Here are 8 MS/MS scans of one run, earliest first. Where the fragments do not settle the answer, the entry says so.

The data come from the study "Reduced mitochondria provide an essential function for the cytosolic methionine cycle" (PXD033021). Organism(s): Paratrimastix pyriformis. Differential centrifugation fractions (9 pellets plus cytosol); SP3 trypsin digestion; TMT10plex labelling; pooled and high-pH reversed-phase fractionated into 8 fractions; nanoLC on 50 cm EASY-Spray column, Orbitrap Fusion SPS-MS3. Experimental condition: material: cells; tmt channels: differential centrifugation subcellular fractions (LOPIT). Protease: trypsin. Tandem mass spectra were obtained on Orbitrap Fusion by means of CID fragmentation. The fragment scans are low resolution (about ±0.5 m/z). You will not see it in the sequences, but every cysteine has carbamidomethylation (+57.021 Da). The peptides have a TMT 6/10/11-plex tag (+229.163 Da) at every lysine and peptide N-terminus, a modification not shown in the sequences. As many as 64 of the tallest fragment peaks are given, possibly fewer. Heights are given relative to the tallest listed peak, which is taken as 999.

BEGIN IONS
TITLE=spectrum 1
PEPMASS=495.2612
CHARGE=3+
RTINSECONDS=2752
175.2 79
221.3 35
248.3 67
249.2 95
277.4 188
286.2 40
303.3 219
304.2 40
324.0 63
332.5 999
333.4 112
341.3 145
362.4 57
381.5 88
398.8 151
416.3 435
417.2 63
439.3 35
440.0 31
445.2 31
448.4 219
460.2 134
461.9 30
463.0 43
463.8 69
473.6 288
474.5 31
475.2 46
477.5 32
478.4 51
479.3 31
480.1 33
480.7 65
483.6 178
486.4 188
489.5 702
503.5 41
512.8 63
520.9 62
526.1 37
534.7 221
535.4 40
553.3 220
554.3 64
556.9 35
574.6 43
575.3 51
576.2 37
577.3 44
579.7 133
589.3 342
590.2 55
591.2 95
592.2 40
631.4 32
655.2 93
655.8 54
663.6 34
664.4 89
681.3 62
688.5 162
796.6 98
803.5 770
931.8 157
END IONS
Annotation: 175.2 [y1]; 303.3 [y2]; 416.3 [y3]; 553.3 [y4]; 277.4 [y4 2+]; 681.3 [y5]; 341.3 [y5 2+]; 796.6 [y6]; 398.8 [y6 2+]; 448.4 [y7 2+]; 460.2 [b2]; 589.3 [b3]; 688.5 [b4]; 803.5 [b5]; 931.8 [b6]; 534.7 [b7 2+]; 591.2 [b8 2+]; 664.4 [y5-NH3]; 489.5 [p-H2O 3+]; 417.2 [y3 isotope]; 554.3 [y4 isotope]; 590.2 [b3 isotope]
Proposed sequence: TEEVDQHLQR [firm]
Precursor mass error: -0.8 ppm
Peptide ends: one end was not made by the enzyme

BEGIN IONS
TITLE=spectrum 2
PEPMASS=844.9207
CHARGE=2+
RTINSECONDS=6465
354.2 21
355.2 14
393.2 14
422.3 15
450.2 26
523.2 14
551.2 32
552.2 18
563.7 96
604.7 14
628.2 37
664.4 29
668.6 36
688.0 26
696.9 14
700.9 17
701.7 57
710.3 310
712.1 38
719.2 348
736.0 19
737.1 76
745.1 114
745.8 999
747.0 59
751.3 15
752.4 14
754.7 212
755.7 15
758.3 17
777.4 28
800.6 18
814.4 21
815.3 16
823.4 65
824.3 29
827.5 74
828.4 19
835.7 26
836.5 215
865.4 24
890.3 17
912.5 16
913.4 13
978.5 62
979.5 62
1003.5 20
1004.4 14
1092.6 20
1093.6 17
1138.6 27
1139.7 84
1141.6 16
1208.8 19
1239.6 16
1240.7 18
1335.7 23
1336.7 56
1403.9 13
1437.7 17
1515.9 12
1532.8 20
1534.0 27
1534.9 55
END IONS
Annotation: 354.2 [y3]; 450.2 [b2]; 664.4 [b4]; 865.4 [b6]; 978.5 [b7]; 1335.7 [b10]; 563.7 [b3 or y10 2+]
Proposed sequence: YGLTSNINDQTAY [good]
Precursor mass error: +0.7 ppm
Peptide ends: one end was not made by the enzyme

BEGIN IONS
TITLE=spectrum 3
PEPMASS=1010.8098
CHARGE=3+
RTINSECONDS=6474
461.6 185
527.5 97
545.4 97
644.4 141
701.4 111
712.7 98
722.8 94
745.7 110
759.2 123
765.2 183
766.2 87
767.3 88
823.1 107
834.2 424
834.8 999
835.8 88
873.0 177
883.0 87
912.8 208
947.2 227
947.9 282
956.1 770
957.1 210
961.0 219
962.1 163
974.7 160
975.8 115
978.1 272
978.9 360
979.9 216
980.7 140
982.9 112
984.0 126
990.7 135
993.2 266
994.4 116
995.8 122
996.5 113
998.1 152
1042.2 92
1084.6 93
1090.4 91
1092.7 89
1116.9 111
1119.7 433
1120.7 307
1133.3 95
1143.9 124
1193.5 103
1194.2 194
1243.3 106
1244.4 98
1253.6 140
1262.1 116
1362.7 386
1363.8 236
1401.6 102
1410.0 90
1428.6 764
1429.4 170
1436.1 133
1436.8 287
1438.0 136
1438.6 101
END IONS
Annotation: 765.2 [y6]; 834.8 [y13 2+]; 956.1 [y15 2+]; 1042.2 [y17 2+]; 1092.7 [y18 2+]; 1193.5 [y20 2+]; 1243.3 [y21 2+]; 545.4 [b3]; 644.4 [b4]; 745.7 [b5]; 1119.7 [b9]; 1362.7 [b11]; 990.7 [b16 2+]; 1133.3 [b18 2+]; 1428.6 [b23 2+]; 766.2 [y6 isotope]; 1120.7 [b9 isotope]; 1363.8 [b11 isotope]
Proposed sequence: TLTVTTTGDQDYSFYGERPCAFDR at M+1 [fair] or TLTVTTTGDQ(+0.98)DYSFYGERPCAFDR [speculative]
Either deamidation, or the instrument picked a heavier isotope.

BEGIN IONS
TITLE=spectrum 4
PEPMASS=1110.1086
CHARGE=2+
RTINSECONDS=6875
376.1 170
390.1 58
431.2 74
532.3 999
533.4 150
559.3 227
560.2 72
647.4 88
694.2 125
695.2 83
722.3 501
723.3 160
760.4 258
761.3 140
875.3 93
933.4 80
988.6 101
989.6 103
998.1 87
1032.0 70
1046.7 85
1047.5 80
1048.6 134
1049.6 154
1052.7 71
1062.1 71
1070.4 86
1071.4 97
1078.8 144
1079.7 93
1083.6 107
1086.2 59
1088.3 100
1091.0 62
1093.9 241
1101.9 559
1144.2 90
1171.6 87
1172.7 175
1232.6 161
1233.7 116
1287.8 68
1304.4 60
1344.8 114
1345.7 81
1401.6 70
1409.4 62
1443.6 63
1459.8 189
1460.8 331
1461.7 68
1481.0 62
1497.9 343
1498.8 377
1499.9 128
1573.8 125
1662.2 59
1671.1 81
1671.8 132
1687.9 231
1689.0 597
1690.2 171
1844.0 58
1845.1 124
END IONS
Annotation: 376.1 [y1]; 532.3 [y3]; 647.4 [y4]; 760.4 [y5]; 875.3 [y6]; 988.6 [y7]; 1172.7 [y9]; 1497.9 [y12]; 431.2 [b2]; 559.3 [b3]; 722.3 [b4]; 933.4 [b6]; 1344.8 [b10]; 1459.8 [b11]; 1687.9 [b13]; 1844.0 [b15]; 1083.6 [y8-H2O]; 1481.0 [y12-NH3]; 694.2 [a4]; 533.4 [y3 isotope]; 560.2 [b3 isotope]; 723.3 [b4 isotope]; 761.3 [y5 isotope]; 1345.7 [b10 isotope]; 1498.8 [y12 isotope]
Proposed sequence: SNQYPNNALLN(+0.98)IDGVK [firm]
Precursor mass error: +1.2 ppm

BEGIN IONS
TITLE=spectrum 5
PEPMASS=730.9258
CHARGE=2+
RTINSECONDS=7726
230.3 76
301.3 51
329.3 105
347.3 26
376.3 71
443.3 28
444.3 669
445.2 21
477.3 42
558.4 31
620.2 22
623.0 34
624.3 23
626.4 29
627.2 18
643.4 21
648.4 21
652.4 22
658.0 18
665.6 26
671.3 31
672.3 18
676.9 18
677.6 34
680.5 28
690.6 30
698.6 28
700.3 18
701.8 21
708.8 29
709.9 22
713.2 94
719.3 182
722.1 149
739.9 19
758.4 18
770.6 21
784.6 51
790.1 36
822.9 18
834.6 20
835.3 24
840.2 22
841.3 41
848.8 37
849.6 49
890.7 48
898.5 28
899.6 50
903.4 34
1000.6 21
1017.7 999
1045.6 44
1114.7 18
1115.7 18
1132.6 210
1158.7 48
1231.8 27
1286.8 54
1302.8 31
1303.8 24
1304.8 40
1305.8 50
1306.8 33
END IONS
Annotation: 677.6 [y6]; 903.4 [y8]; 1017.7 [y9]; 1132.6 [y10]; 329.3 [b1]; 444.3 [b2]; 558.4 [b3]; 671.3 [b4]; 784.6 [b5]; 898.5 [b7]; 1045.6 [b8]; 1158.7 [b9]; 1286.8 [b10]; 1000.6 [y9-NH3]; 301.3 [a1]; 643.4 [a4]; 722.1 [p-H2O 2+]; 445.2 [b2 isotope]
Proposed sequence: VN(+0.98)NLLGGFIQR [good]
Precursor mass error: +1.4 ppm

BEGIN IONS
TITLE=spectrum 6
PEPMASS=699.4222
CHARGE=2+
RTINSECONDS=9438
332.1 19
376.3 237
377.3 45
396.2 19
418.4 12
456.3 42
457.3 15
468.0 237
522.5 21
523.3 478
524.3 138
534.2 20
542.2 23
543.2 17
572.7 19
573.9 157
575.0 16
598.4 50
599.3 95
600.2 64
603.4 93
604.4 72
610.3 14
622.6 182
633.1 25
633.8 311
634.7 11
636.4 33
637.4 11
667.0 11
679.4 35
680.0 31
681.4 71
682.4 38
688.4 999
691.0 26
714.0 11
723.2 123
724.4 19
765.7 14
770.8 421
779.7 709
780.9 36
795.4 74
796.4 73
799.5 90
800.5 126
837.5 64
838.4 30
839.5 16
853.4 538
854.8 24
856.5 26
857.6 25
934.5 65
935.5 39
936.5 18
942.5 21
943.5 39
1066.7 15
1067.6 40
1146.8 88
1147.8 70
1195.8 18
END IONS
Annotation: 542.2 [y5]; 599.3 [y6]; 795.4 [y8]; 942.5 [y9]; 456.3 [b2]; 603.4 [b3]; 799.5 [b5]; 856.5 [b6]; 681.4 [y7-NH3]; 457.3 [b2 isotope]
Proposed sequence: IIFPVGPIQAN [fair]

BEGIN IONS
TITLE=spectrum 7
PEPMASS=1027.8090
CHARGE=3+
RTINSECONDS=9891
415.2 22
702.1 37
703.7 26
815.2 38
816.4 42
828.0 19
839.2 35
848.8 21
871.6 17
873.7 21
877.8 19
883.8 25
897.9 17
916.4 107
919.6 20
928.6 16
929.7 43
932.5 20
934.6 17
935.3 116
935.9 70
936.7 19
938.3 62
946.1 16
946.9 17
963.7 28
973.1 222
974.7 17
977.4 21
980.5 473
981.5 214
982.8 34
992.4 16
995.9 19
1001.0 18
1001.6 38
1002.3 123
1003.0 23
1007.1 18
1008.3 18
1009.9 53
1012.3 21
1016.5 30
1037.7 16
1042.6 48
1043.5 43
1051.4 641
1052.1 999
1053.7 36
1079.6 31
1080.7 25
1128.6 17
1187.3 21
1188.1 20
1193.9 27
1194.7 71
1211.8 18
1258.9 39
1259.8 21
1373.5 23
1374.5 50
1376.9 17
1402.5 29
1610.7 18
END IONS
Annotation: 980.5 [y9]; 1079.6 [y10]; 916.4 [b7]; 938.3 [b15 2+]; 1002.3 [b16 2+]; 1051.4 [b17 2+]; 1258.9 [b21 2+]; 1402.5 [b24 2+]; 1042.6 [b17-H2O 2+]; 981.5 [y9 isotope]; 1080.7 [y10 isotope]
Proposed sequence: DAAGGWETFEMANHQQVPGMEMVGIF [good]
Precursor mass error: +0.6 ppm
Peptide ends: one end was not made by the enzyme

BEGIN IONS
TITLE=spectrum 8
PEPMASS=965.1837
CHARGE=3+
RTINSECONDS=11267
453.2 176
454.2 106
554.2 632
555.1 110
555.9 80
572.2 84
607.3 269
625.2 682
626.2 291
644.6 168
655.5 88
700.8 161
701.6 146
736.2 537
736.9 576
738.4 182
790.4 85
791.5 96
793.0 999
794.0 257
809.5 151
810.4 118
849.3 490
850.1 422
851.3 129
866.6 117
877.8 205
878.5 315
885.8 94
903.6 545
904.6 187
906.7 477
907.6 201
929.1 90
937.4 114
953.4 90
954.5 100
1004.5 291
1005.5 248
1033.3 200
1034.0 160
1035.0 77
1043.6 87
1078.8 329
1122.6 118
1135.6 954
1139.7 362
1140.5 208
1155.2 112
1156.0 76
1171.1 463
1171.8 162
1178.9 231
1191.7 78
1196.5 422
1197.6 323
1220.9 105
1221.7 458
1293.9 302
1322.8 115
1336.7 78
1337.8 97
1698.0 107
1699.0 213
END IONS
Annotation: 453.2 [y3]; 554.2 [y4]; 625.2 [y5]; 738.4 [y6]; 809.5 [y7]; 1139.7 [y10]; 1196.5 [y11]; 655.5 [y12 2+]; 790.4 [b5]; 903.6 [b6]; 1004.5 [b7]; 736.2 [b12 2+]; 793.0 [b13 2+]; 1698.0 [b14]; 849.3 [b14 2+]; 877.8 [b15 2+]; 906.7 [b16 2+]; 1078.8 [b19 2+]; 1135.6 [b20 2+]; 1171.1 [b21 2+]; 607.3 [y5-H2O]; 1122.6 [y10-NH3]; 1034.0 [b18-H2O 2+]; 1293.9 [b23-H2O 2+]; 555.1 [y4 isotope]; 626.2 [y5 isotope]; 904.6 [b6 isotope]; 1140.5 [y10 isotope]; 1197.6 [y11 isotope]
Proposed sequence: AFNEVITPADIALIGGLCALATYDR [good]
Precursor mass error: +1.2 ppm
Peptide ends: one end was not made by the enzyme